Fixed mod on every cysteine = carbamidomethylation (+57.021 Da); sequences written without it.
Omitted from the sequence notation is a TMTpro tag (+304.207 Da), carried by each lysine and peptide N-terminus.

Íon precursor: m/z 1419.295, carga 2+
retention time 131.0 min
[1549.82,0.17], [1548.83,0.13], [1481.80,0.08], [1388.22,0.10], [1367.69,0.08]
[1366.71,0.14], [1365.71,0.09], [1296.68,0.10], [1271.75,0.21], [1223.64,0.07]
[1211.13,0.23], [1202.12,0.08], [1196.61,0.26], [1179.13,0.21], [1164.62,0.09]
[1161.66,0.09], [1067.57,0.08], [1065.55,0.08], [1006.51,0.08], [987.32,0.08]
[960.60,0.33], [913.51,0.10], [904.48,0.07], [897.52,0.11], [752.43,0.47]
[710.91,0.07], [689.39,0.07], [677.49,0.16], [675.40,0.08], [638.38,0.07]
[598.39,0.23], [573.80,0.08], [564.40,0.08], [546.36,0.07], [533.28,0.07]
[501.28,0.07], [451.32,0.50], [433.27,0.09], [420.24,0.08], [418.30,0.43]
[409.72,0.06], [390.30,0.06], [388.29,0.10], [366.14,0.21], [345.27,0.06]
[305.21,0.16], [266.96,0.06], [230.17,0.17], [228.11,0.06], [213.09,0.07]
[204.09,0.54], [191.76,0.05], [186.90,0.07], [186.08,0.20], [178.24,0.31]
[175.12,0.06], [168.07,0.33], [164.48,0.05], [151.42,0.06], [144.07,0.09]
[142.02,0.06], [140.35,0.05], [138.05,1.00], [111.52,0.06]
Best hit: GAIETYQEVASLPDVPADLLK 99%
Molecular formula: C116[13C]14H211N25[15N]4O40 | Theoretical neutral mass: 2836.5719 Da | Explained intensity: 26% | Cleavages seen: 11 of 20 | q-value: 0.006 | Protein: Aspartyl/asparaginyl beta-hydroxylase (ASPH, Q12797) | Observed mass: 2836.575 Da
Assigned peaks: cleaved tag = 305.21 | b2 = 433.27 | y1 = 451.32 | b3 = 546.36 | y2 = 564.40 | b4 = 675.40 | y3 = 677.49 | y6 = 960.60 | b7 = 1067.57 | b8 = 1196.61 | y9 = 1271.75 | b10 = 1366.71 | b12-H2O = 1548.83 | b12-H2O isotope = 1549.82

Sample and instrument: Species: Homo sapiens. The study asks how threonine and the tRNA t6A-modifying enzyme YRDC support elevated translation in glioblastoma stem cells. Proteomes of patient-derived glioblastoma stem cells grown in control or threonine-altered medium were compared using multiplexed TMTpro labelling. Sample conditions: strain: GSC456; material: glioblastoma stem cells; health: glioblastoma; fraction: 04. The proteins underwent trypsin digestion. Instrument: Orbitrap Fusion Lumos; fragmentation: HCD.